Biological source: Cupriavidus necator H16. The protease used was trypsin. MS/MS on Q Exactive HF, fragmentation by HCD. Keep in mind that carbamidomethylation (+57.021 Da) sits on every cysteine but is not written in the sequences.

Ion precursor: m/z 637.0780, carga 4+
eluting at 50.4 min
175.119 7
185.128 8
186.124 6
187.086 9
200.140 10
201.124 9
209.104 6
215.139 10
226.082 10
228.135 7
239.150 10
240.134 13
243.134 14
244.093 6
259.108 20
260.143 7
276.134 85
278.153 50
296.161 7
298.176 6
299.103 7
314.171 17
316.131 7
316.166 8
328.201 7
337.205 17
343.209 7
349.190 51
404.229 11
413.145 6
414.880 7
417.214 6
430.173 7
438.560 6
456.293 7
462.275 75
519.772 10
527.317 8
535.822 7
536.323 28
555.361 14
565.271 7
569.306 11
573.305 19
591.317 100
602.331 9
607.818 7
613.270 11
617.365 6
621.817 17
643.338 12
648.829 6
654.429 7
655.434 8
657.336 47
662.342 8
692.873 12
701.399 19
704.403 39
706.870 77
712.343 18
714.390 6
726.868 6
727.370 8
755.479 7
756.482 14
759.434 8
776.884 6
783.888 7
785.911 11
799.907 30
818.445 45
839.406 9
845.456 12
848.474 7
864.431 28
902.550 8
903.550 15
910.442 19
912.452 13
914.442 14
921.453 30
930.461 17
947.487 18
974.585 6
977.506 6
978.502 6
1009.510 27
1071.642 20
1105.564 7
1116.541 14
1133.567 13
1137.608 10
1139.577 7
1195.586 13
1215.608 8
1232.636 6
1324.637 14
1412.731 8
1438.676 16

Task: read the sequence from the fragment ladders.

The neutral mass is 2544.283 Da for the 4+ precursor at m/z 637.0780.

From a start of water plus a proton (19.018), the y ions read from the C-terminal end:
y2 278.153: +259.135 = a gap consistent with K + M
y3 349.190: +71.037 = A
y4 462.275: +113.085 = L/I
y5 591.317: +129.042 = E
y6 704.403: +113.086 = L/I
y7 818.445: +114.042 = N
y8 947.487: +129.042 = E
y9 1133.567: +186.080 = W
y10 1232.636: +99.069 = V
Subtract the last y ion from the whole peptide (MH+): 1312.65 = an open gap

b ions read from the N-terminal end; the starting point is a proton (1.007):
b2 276.134: +275.127 = a gap consistent with F + Q, or K + M(+15.99)
b3 404.229: +128.095 = K
b5 602.331: +198.102 = a gap consistent with P + T
b6 701.399: +99.068 = V
b7 848.474: +147.075 = F
b8 977.506: +129.032 = E
b9 1105.564: +128.058 = Q
b 1412.731: +307.167 = an open gap

b 1105.564 plus y 1232.636 differs from the neutral mass plus two protons by 208.10 = a gap consistent with A + H

So far the sequence reads [275.127]K[198.102]VFEQ[208.10]VWENLELA[259.135], with masses in place of the unread parts. I and L are not distinguished.

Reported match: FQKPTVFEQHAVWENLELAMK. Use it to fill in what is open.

FQ weighs 275.127, for the gap of 275.127.
PT weighs 198.100, for the gap of 198.102.
HA weighs 208.096, for the gap of 208.10.
MK weighs 259.135, for the gap of 259.135.
The peptide's calculated mass is 2544.284 Da.

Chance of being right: 99%
Peak labels: 185.128 internal LA, 200.140 internal NL-CO, 201.124 internal TV, 209.104 internal HA, 215.139 internal LE-CO, 226.082 internal EN-H2O, 228.135 internal NL, 243.134 internal LE, 244.093 internal EN, 259.108 b2-NH3, 260.143 y2-H2O, 276.134 b2, 278.153 y2, 296.161 y5++, 298.176 internal PTV, 314.171 internal ELA, 316.131 internal WE, 349.190 y3, 404.229 b3, 414.880 b10+++, 430.173 internal WEN, 438.560 b11+++, 462.275 y4, 573.305 y5-H2O, 591.317 y5, 602.331 b5, 607.818 y10-H2O++, 621.817 b10++, 643.338 y11-H2O++, 648.829 b11-NH3++, 657.336 b11++, 701.399 b6, 704.403 y6, 706.870 b12++, 799.907 b13++, 818.445 y7, 848.474 b7, 864.431 b14++, 912.452 b15-H2O++, 914.442 y15-NH3++, 921.453 b15++, 930.461 y8-NH3, 947.487 y8, 977.506 b8, 978.502 b8 iso1, 1105.564 b9, 1116.541 y9-NH3, 1133.567 y9, 1215.608 y10-NH3, 1232.636 y10, 1412.731 b12